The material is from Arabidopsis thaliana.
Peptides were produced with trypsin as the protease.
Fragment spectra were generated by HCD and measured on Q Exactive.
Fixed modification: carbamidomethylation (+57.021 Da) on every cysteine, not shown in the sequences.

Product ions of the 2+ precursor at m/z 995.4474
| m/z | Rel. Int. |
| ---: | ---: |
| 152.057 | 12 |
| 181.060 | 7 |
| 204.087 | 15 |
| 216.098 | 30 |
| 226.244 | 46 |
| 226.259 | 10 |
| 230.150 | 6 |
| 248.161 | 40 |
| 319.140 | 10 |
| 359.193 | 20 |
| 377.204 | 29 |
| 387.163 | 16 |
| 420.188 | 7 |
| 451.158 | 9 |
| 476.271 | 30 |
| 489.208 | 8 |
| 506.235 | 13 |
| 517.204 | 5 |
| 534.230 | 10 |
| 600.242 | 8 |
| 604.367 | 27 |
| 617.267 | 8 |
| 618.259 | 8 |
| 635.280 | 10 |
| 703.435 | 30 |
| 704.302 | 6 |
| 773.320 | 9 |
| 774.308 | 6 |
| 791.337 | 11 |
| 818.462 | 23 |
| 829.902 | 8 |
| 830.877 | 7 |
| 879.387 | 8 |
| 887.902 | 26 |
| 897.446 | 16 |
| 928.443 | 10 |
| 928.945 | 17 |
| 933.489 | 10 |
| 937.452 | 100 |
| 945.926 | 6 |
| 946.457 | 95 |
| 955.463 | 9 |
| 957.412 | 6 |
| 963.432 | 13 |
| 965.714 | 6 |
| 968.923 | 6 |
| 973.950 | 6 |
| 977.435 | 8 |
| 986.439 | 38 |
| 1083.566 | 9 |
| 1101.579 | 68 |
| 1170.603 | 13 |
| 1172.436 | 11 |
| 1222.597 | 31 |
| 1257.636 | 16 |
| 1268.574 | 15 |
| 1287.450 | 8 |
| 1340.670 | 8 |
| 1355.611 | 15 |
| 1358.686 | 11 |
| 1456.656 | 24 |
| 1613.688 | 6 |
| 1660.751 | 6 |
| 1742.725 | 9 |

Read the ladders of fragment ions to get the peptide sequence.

Precursor record: m/z 995.4474 | charge 2+ | neutral mass 1988.880 Da.

Series: y; read from: C-terminus; start: water plus a proton (19.018):
y2 248.161: +229.143 = possibly K + T
y3 377.204: +129.043 = E
y4 476.271: +99.067 = V
y5 604.367: +128.096 = K
y6 703.435: +99.068 = V
y7 818.462: +115.027 = D
y8 933.489: +115.027 = D
y10 1101.579: +168.090 = possibly A + P
y11 1268.574: +166.995 = S(+79.97)
y12 1355.611: +87.037 = S
y13 1456.656: +101.045 = T
y15 1660.751: +204.095 = possibly F + G
The whole peptide (MH+) lies 329.14 above the last y ion, matching a gap, left open

b series, N-terminal residue first, counted from a proton (1.007):
b2 216.098: +215.091 = possibly N + T, or Q + S
b4 387.163: +171.065 = possibly G + N
b5 534.230: +147.067 = F
b6 635.280: +101.050 = T
b 1172.436: +537.156 = a gap, left open
b 1287.450: +115.014 = D
b 1613.688: +326.238 = a gap, left open
b 1742.725: +129.037 = E
Last b ion to whole peptide (MH+, less water): 229.15 = possibly K + T

Across the two ladders, b 216.098 to the complement of y 1660.751: 114.05 = N
Across the two ladders, b 387.163 to the complement of y 1660.751: 57.02 = G

That gives <215.091>NGFTSS(+79.97)<168.090>DDVKVE<229.143>; these steps do not settle the rest.

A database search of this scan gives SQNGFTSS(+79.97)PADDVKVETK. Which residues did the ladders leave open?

SQ accounts for the 215.091 gap (calc. 215.091).
PA accounts for the 168.090 gap (calc. 168.090).
TK accounts for the 229.143 gap (calc. 229.143).
Whole peptide: calculated 1988.873 Da, measured 1988.880.

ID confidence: 99%
Ion assignments:
ion	m/z
parent-H3PO4²⁺	946.457
y10	1101.579
y2	248.161
parent-H2O²⁺	986.439
y4	476.271
y6	703.435
b2	216.098
y3	377.204
y5	604.367
y16²⁺	887.902
y13	1456.656
y7	818.462
y3-H2O	359.193
b4	387.163
y12-H3PO4	1257.636
y12	1355.611
y11	1268.574
a5	506.235
y11-H3PO4	1170.603
y13-H3PO4	1358.686
b8-H3PO4	791.337
b11	1172.436
b6	635.280
y8	933.489
b5	534.230
int. NGF	319.140
b16	1742.725
y10-H2O	1083.566
b12	1287.450
b6-H2O	617.267
y16-NH3²⁺	879.387
b6-NH3	618.259
y15²⁺	830.877
int. NGFT	420.188
y15	1660.751
b15	1613.688
y2-H2O	230.150
b7-H2O	704.302
b5-NH3	517.204